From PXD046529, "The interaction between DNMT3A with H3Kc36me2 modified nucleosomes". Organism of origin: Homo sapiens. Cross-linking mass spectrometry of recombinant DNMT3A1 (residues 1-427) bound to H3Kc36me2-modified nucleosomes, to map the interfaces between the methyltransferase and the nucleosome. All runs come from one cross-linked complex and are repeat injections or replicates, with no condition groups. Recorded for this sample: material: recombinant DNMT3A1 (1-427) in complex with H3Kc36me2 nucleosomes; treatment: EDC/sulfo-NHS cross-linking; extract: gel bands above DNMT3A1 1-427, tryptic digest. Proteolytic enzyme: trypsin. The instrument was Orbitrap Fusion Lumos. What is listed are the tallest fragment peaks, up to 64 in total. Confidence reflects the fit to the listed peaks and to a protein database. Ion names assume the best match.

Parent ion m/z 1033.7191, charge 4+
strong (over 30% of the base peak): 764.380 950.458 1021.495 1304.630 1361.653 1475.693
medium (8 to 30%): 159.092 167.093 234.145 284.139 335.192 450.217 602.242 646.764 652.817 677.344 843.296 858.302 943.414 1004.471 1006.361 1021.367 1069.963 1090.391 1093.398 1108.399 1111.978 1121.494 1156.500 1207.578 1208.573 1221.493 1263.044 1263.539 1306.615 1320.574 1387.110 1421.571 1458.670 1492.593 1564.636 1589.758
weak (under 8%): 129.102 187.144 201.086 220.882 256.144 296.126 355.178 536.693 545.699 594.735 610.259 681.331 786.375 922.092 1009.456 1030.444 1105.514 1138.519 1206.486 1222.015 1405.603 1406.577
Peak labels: none
Leading candidate: unidentified